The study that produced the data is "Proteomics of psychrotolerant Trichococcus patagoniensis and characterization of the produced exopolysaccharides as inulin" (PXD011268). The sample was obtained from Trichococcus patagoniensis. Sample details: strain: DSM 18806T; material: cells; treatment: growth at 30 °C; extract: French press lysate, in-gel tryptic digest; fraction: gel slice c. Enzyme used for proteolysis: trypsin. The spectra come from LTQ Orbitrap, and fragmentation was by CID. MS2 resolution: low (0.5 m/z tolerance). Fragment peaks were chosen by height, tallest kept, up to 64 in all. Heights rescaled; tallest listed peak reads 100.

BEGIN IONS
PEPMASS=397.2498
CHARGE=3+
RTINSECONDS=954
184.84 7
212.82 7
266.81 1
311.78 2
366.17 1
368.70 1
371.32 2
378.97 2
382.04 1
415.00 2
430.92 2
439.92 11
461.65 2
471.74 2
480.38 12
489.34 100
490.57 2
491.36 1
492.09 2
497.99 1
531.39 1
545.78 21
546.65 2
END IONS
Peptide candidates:
* VLVFAKGEKAK, 0.99
Calculated monoisotopic mass: 1188.7230 Da
Matched intensity: 79%
Bond coverage: 3 of 10
Source protein: Large ribosomal subunit protein uL1 (rplA, A0A2T5IJB3)
Residues: 75-85
Marked peaks: 439.92 (y(8)^2), 489.34 (y(9)^2), 545.78 (y(10)^2), 430.92 (y(8)-18^2), 480.38 (y(9)-18^2)